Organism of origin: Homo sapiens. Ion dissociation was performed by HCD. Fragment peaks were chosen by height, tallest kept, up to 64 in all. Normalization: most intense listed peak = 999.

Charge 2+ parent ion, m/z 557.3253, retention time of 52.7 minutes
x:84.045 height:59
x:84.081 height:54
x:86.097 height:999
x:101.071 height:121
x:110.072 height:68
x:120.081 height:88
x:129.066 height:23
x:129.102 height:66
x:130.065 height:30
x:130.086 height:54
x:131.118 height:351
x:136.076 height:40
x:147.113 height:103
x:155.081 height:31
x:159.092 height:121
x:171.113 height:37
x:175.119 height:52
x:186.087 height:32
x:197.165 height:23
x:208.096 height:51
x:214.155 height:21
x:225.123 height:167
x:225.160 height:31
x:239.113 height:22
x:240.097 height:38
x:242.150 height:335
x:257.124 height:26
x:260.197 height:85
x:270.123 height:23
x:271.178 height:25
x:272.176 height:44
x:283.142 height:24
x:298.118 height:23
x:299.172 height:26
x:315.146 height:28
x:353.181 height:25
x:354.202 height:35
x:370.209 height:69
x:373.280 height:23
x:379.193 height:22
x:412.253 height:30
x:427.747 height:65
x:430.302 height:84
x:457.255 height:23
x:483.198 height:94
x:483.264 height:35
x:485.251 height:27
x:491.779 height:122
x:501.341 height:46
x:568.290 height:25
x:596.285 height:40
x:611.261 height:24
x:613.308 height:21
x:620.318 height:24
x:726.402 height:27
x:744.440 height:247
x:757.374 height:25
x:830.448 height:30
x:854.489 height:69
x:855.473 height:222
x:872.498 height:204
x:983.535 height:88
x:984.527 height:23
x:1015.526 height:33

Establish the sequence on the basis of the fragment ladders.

Converting the precursor at m/z 557.3253 (2+) to neutral mass gives 1112.636 Da.

Reading from the C-terminal end, the y series starts at water plus a proton (19.018):
y1 147.113: +128.095 = K
y2 260.197: +113.084 = L/I
y3 373.280: +113.083 = L/I
y4 430.302: +57.022 = G
y5 501.341: +71.039 = A
y7 744.440: +243.099 = a gap (could be D + Q, or E + N, or G + W, in either order)
y8 872.498: +128.058 = Q
MH+ minus the last y ion: 241.15 = a gap (could be L/I + Q, in either order)

Start at 1.007 (a proton) and follow the b series from the N-terminus:
b2 242.150: +241.143 = a gap (could be L/I + Q, in either order)
b3 370.209: +128.059 = Q
b5 613.308: +243.099 = a gap (could be D + Q, or E + N, or G + W, in either order)

These singly charged ions give only part of the sequence: [241.143 Da]Q[243.099 Da]AGLLK. L = Leu or Ile.

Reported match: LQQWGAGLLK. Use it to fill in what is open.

The gap of 241.143 is LQ, calculated 241.143.
The gap of 243.099 is WG, calculated 243.101.
Whole peptide: calculated 1112.634 Da, measured 1112.636.

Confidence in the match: confident, 99%
Fragment matches: immonium L/I = 86.097, b2 = 242.150, y7 = 744.440, y8-NH3 = 855.473, y8 = 872.498, b2-NH3 = 225.123, immonium Q = 101.071, immonium W = 159.092, y1 = 147.113, y9-NH3 = 983.535, y2 = 260.197, y4 = 430.302, b3 = 370.209, y1-H2O = 129.102, immonium Q-NH3 = 84.045, y1-NH3 = 130.086, immonium K-NH3 = 84.081, y5 = 501.341, b5-NH3 = 596.285, int GL = 171.113, int GAG = 186.087, int QW = 315.146, int QQ = 257.124, int GAGL = 299.172, b3-NH3 = 353.181, y3 = 373.280, int GA = 129.066, a2 = 214.155, b5 = 613.308